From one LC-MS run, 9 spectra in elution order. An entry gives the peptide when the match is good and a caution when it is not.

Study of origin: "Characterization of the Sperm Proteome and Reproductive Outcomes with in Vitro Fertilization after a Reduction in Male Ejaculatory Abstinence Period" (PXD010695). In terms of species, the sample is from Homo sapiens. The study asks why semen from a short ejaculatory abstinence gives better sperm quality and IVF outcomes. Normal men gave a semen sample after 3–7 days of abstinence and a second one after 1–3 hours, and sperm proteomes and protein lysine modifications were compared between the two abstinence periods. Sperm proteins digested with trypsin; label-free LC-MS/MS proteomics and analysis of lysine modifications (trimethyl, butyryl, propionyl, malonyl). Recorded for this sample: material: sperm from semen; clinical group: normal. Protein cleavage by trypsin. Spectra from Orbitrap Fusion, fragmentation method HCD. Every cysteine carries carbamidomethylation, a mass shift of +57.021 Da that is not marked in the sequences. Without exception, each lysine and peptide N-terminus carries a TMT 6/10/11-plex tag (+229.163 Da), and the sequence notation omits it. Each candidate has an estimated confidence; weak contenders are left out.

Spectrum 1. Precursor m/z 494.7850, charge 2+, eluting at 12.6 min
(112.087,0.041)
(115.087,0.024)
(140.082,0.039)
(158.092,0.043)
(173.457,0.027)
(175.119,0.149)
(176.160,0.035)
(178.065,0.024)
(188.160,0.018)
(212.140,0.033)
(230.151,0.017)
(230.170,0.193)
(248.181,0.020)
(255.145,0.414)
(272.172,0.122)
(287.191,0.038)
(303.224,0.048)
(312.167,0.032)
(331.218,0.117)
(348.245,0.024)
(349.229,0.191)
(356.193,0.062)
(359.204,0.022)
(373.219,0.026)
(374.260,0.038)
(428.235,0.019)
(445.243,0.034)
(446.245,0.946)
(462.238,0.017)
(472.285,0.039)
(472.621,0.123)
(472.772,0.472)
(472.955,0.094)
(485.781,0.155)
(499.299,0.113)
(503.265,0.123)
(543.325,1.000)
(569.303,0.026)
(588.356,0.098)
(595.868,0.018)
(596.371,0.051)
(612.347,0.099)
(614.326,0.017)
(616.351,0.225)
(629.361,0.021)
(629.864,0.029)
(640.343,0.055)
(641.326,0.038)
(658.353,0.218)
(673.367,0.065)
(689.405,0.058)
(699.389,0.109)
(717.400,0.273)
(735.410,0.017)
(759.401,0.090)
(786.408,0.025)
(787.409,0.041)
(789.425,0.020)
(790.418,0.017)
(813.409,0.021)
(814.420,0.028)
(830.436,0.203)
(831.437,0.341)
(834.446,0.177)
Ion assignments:
| m/z | ion |
|---|---|
| 112.087 | immonium R-NH3 |
| 158.092 | y1-NH3 |
| 175.119 | y1 |
| 230.170 | whole tag |
| 255.145 | y2-NH3 |
| 272.172 | y2 |
| 303.224 | a1 |
| 331.218 | b1 |
| 356.193 | y3-NH3 |
| 373.219 | y3 |
| 428.235 | b2-H2O |
| 446.245 | b2 |
| 485.781 | precursor-H2O++ |
| 503.265 | b3 |
| 543.325 | y5 |
| 588.356 | a4 |
| 616.351 | b4 |
| 640.343 | y6-H2O |
| 641.326 | y6-NH3 |
| 658.353 | y6 |
| 689.405 | a5 |
| 699.389 | b5-H2O |
| 717.400 | b5 |
Potential peptides: {"TN[Deamidated]GITPR": "99%"}
Mods: deamidation on N2 | Monoisotopic mass: 987.5552 Da | Residues the ladder does not order: none

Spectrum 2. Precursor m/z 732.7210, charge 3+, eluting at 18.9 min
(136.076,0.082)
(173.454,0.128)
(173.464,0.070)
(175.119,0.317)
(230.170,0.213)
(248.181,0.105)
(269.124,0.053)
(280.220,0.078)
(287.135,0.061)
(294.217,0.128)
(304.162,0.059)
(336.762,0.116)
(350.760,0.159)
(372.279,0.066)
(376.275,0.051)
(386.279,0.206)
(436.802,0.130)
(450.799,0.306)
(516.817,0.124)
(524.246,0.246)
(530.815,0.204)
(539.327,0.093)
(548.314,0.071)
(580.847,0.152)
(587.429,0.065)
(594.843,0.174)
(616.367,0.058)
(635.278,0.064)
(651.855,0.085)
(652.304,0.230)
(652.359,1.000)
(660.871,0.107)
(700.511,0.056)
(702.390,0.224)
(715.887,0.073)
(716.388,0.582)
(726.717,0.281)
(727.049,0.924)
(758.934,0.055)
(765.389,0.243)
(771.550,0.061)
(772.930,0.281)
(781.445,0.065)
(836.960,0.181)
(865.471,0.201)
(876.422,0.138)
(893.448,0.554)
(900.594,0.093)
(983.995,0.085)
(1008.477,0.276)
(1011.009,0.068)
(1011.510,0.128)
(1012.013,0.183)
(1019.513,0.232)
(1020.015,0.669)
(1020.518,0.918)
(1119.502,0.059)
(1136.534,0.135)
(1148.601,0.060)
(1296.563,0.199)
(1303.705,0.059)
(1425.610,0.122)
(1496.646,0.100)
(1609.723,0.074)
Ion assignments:
| m/z | ion |
|---|---|
| 136.076 | immonium Y |
| 175.119 | y1 |
| 230.170 | whole tag |
| 287.135 | y2-NH3 |
| 294.217 | b1++ |
| 304.162 | y2 |
| 350.760 | b2++ |
| 386.279 | b3++ |
| 450.799 | b4++ |
| 524.246 | y4 |
| 530.815 | b5++ |
| 587.429 | b1 |
| 594.843 | b6++ |
| 635.278 | y5-NH3 |
| 652.304 | y5 |
| 652.359 | b7++ |
| 700.511 | b2 |
| 716.388 | b8++ |
| 726.717 | precursor-H2O+++ |
| 727.049 | precursor-NH3+++ |
| 765.389 | y6 |
| 771.550 | b3 |
| 772.930 | b9++ |
| 836.960 | b10++ |
| 865.471 | b11++ |
| 876.422 | y7-NH3 |
| 893.448 | y7 |
| 900.594 | b4 |
| 1008.477 | y8 |
| 1119.502 | y9-NH3 |
| 1136.534 | y9 |
| 1296.563 | y10 |
| 1303.705 | b7 |
| 1425.610 | y11 |
| 1496.646 | y12 |
| 1609.723 | y13 |
Potential peptides: {"KLAECQDQLQGYER": "99%"}
Mods: only the fixed ones | Monoisotopic mass: 2195.1410 Da | Residues the ladder does not order: none

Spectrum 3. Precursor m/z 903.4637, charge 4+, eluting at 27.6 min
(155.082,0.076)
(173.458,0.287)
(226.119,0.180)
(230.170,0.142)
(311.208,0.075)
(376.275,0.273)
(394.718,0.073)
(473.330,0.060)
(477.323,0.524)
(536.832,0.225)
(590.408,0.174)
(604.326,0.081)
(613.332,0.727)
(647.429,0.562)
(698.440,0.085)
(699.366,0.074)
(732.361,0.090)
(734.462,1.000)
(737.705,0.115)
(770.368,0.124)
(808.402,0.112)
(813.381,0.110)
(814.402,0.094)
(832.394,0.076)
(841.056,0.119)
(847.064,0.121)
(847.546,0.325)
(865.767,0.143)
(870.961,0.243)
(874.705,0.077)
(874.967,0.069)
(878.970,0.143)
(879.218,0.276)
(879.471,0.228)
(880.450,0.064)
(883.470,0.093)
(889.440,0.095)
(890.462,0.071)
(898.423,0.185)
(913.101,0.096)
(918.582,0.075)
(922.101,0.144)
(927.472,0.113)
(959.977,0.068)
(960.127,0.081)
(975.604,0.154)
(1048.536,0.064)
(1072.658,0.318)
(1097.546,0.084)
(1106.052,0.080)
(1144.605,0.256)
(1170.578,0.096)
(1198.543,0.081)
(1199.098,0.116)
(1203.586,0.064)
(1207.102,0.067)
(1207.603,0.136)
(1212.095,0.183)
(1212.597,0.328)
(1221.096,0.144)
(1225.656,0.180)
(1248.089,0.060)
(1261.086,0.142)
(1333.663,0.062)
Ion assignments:
| m/z | ion |
|---|---|
| 155.082 | int. PG |
| 226.119 | int. PGA |
| 230.170 | whole tag |
| 376.275 | y1 |
| 394.718 | b4++ |
| 477.323 | y2 |
| 536.832 | y9++ |
| 590.408 | y3 |
| 613.332 | b9-H3PO4++ |
| 647.429 | y4 |
| 734.462 | y5 |
| 770.368 | b17+++ |
| 813.381 | b18+++ |
| 847.064 | b19+++ |
| 847.546 | y6 |
| 878.970 | precursor-H3PO4++++ |
| 879.218 | precursor-H3PO4++++ iso1 |
| 879.471 | precursor-H3PO4++++ iso2 |
| 898.423 | b21+++ |
| 918.582 | y7 |
| 922.101 | b22+++ |
| 975.604 | y8 |
| 1048.536 | b16-H3PO4++ |
| 1072.658 | y9 |
| 1106.052 | b17-H3PO4++ |
| 1144.605 | y19++ |
| 1170.578 | b18-H3PO4++ |
| 1221.096 | b19-H3PO4++ |
| 1225.656 | b9-H3PO4 |
| 1261.086 | b19-H2O++ |
| 1333.663 | b22-H3PO4++ |
Potential peptides: {"LCERPLASS[Phospho]PPRLYEDDETPGALSGLTK": "90%", "LCERPLAS[Phospho]SPPRLYEDDETPGALSGLTK": "5%"}
The fragments leave the site open.
Mods: phosphorylation on S9 | Monoisotopic mass: 3609.8156 Da | Residues the ladder does not order: L1-R4, P5-S9, P10-D17

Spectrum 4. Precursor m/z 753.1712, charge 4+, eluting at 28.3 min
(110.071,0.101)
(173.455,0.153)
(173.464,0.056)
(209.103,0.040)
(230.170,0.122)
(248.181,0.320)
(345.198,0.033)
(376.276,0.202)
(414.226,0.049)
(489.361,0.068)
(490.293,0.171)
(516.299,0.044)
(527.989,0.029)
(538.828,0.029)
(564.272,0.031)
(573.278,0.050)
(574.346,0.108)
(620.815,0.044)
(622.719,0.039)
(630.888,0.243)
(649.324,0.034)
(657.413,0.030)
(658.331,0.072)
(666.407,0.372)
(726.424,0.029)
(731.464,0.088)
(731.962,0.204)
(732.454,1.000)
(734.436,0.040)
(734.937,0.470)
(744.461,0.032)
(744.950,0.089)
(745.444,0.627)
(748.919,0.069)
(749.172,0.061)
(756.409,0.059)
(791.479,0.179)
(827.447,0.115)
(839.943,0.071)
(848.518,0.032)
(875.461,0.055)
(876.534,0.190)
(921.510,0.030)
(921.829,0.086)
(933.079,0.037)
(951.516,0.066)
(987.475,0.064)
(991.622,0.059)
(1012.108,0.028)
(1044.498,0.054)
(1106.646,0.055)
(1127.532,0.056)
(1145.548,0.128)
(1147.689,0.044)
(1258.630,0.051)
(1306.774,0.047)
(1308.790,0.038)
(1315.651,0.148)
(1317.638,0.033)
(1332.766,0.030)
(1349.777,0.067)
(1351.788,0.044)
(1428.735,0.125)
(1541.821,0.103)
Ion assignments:
| m/z | ion |
|---|---|
| 110.071 | immonium H |
| 209.103 | int. HA |
| 230.170 | whole tag |
| 376.276 | y1 |
| 490.293 | y9+++ |
| 527.989 | y10+++ |
| 538.828 | y5++ |
| 574.346 | y6++ |
| 630.888 | y7++ |
| 666.407 | y8++ |
| 726.424 | y9-NH3++ |
| 734.937 | y9++ |
| 748.919 | precursor-NH3++++ |
| 749.172 | precursor-NH3++++ iso1 |
| 756.409 | b5 |
| 791.479 | y10++ |
| 827.447 | b6 |
| 839.943 | b14++ |
| 875.461 | b15++ |
| 876.534 | y12++ |
| 933.079 | y13++ |
| 987.475 | b7 |
| 1012.108 | y15++ |
| 1044.498 | b8 |
| 1127.532 | b9-H2O |
| 1145.548 | b9 |
| 1147.689 | y6 |
| 1258.630 | b10 |
| 1315.651 | b11 |
| 1428.735 | b12 |
| 1541.821 | b13 |
Potential peptides: {"Q[Ammonia-loss]TISNACGTIGLIHAIANNKDK": "45%", "QTISN[Ammonia-loss]ACGTIGLIHAIANNKDK": "30%", "something unlisted": "25%"}
The fragments leave the site open.

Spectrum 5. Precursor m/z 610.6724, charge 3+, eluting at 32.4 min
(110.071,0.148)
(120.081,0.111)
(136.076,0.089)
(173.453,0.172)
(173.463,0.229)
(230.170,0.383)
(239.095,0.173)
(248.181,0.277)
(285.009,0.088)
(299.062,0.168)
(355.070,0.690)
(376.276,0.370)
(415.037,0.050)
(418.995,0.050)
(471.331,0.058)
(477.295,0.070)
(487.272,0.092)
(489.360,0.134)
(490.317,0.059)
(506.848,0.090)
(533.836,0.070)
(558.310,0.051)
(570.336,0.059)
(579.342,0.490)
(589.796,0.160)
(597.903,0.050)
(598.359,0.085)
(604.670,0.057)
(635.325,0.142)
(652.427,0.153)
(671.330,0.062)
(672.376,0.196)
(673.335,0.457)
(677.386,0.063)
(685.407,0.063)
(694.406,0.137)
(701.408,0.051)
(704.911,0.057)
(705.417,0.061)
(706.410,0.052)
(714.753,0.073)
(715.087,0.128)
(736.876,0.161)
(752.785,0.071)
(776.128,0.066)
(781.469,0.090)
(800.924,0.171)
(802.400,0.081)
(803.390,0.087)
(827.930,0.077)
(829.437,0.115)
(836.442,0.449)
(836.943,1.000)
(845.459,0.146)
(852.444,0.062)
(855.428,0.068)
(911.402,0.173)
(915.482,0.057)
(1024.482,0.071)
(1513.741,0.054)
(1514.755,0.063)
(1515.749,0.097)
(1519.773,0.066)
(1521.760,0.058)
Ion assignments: none
Potential peptides: not identified

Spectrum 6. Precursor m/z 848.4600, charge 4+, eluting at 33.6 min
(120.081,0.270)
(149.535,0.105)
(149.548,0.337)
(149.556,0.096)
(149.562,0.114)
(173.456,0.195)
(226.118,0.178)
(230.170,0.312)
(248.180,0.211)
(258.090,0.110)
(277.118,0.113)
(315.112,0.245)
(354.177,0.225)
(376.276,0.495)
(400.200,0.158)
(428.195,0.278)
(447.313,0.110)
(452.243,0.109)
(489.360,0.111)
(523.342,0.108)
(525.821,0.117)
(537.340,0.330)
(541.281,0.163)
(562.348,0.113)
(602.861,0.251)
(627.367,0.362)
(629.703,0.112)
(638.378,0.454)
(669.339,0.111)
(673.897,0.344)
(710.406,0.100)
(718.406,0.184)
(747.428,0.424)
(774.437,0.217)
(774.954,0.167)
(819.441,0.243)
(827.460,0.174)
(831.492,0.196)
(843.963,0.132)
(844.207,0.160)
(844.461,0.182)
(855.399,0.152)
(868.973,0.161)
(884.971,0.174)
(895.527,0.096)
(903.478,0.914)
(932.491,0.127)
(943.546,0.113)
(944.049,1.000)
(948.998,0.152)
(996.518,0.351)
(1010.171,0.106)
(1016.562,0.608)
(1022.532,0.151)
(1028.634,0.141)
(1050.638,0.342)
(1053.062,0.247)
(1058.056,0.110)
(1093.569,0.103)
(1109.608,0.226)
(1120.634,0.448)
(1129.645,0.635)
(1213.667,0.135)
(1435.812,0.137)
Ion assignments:
| m/z | ion |
|---|---|
| 120.081 | immonium F |
| 230.170 | whole tag |
| 376.276 | y1 |
| 537.340 | b6++ |
| 602.861 | b7++ |
| 638.378 | b8++ |
| 673.897 | b9++ |
| 710.406 | y7++ |
| 747.428 | b10++ |
| 827.460 | y9++ |
| 843.963 | precursor-NH3++++ |
| 844.207 | precursor-NH3++++ iso1 |
| 844.461 | precursor-NH3++++ iso2 |
| 868.973 | b12++ |
| 884.971 | y10++ |
| 948.998 | y11++ |
| 1022.532 | y12++ |
| 1058.056 | y13++ |
| 1093.569 | y14++ |
Potential peptides: {"KLSASQMAAFQDAYNFFYKDK with an M+1 precursor": "90%"}
Mods: only the fixed ones | Monoisotopic mass: 3388.8301 Da | Residues the ladder does not order: K1-Q6, A13-Y14, N15-D20

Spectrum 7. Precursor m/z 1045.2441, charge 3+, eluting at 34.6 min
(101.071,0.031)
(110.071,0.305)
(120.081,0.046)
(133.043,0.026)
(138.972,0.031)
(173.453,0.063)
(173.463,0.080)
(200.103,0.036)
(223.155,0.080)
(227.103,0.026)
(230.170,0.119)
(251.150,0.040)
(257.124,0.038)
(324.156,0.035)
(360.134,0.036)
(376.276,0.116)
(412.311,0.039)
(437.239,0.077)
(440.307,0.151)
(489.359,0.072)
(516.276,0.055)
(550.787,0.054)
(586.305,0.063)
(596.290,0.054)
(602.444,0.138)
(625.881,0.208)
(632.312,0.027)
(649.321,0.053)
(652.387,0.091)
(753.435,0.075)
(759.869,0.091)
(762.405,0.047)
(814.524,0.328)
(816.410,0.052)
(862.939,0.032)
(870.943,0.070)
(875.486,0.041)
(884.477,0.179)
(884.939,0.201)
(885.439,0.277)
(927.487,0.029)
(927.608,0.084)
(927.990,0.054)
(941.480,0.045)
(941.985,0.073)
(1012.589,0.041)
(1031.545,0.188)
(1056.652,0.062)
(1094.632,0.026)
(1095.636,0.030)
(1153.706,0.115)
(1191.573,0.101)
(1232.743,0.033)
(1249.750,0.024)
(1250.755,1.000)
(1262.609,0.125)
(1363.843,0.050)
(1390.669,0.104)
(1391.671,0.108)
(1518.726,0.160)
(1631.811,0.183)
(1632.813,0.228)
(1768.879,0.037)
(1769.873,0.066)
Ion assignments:
| m/z | ion |
|---|---|
| 101.071 | immonium Q |
| 110.071 | immonium H |
| 120.081 | immonium F |
| 133.043 | immonium C(cam) |
| 200.103 | int. AQ |
| 223.155 | int. IH-CO |
| 227.103 | int. PE |
| 230.170 | whole tag |
| 251.150 | int. IH |
| 257.124 | int. QQ |
| 324.156 | int. PPE |
| 360.134 | int. CAQ |
| 376.276 | y1 |
| 412.311 | a2 |
| 437.239 | int. IPPE |
| 440.307 | b2 |
| 489.359 | y2 |
| 602.444 | y3 |
| 625.881 | y9++ |
| 649.321 | int. PPELPD |
| 652.387 | b4 |
| 753.435 | b5 |
| 814.524 | y5 |
| 884.477 | b6 |
| 884.939 | b13++ |
| 885.439 | b13++ iso1 |
| 927.608 | y6 |
| 941.480 | b14++ |
| 941.985 | b14++ iso1 |
| 1031.545 | b7 |
| 1056.652 | y7 |
| 1153.706 | y8 |
| 1191.573 | b8 |
| 1232.743 | y9-H2O |
| 1250.755 | y9 |
| 1262.609 | b9 |
| 1363.843 | y10 |
| 1390.669 | b10 |
| 1391.671 | b10 iso1 |
| 1518.726 | b11 |
| 1631.811 | b12 |
| 1632.813 | b12 iso1 |
| 1768.879 | b13 |
| 1769.873 | b13 iso1 |
Potential peptides: {"PLPDTMFCAQQIHIPPELPDILK with an M+2 precursor": "99%"}
Mods: only the fixed ones | Monoisotopic mass: 3130.6965 Da | Residues the ladder does not order: P1-L2, P3-D4, P19-D20

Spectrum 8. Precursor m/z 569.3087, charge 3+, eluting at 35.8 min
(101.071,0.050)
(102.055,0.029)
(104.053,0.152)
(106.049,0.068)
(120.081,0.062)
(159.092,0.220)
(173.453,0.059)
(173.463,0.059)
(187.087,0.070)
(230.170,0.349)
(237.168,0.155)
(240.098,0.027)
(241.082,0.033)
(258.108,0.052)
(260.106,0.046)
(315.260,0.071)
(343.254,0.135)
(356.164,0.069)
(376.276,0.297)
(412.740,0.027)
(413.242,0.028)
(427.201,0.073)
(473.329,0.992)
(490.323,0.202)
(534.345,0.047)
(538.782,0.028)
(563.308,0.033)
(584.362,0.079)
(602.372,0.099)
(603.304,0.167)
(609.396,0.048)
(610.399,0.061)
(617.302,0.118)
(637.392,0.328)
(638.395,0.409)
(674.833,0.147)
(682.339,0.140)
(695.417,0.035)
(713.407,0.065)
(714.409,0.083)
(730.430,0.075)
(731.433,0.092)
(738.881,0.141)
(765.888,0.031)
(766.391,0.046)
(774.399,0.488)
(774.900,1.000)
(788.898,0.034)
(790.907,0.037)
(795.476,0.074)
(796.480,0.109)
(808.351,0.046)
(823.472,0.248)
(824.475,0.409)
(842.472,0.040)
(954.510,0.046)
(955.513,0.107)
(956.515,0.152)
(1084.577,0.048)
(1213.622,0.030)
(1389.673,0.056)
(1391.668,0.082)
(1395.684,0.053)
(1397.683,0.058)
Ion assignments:
| m/z | ion |
|---|---|
| 101.071 | immonium Q |
| 104.053 | immonium M |
| 120.081 | immonium F |
| 159.092 | immonium W |
| 230.170 | whole tag |
| 237.168 | y2++ |
| 315.260 | a1 |
| 343.254 | b1 |
| 376.276 | y1 |
| 473.329 | y2 |
| 490.323 | b2 |
| 563.308 | precursor-H2O+++ |
| 609.396 | a3 |
| 637.392 | b3 |
| 682.339 | y8++ |
| 795.476 | a4 |
| 823.472 | b4 |
| 954.510 | b5 |
Potential peptides: {"LFFWMQEPK + a sodium ion in place of a proton (+21.982 Da) (site open)": "90%"}

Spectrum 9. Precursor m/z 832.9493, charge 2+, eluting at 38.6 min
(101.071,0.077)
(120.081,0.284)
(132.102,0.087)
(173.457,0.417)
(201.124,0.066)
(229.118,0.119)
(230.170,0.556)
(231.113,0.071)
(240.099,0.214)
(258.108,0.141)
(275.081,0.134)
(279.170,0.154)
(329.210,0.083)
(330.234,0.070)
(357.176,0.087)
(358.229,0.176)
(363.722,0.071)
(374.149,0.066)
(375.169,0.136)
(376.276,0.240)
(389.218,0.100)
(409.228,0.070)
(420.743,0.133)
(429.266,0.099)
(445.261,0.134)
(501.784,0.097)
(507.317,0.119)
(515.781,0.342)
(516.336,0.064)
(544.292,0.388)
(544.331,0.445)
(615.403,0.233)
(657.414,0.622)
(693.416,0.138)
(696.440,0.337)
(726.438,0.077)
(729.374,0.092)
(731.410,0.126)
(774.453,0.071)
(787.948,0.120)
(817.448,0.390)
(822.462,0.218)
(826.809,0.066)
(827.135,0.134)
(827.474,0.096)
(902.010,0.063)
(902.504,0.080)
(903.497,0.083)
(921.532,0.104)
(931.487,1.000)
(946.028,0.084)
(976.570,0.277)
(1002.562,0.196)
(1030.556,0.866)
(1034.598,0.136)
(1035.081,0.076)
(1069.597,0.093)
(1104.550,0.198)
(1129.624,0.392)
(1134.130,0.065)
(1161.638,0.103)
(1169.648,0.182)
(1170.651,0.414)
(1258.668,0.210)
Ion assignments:
| m/z | ion |
|---|---|
| 101.071 | immonium Q |
| 120.081 | immonium F |
| 132.102 | y1 |
| 230.170 | whole tag |
| 279.170 | y2 |
| 357.176 | int. VEQ |
| 374.149 | int. CNV |
| 389.218 | y3-H2O |
| 445.261 | b2 |
| 516.336 | a3 |
| 544.331 | b3 |
| 657.414 | b4 |
| 817.448 | b5 |
| 903.497 | a6 |
| 931.487 | b6 |
| 1002.562 | a7 |
| 1030.556 | b7 |
| 1129.624 | b8 |
| 1258.668 | b9 |
Potential peptides: {"NTVLCNVVEQFL": "99%"}
Mods: only the fixed ones | Monoisotopic mass: 1663.8806 Da | Residues the ladder does not order: N1-T2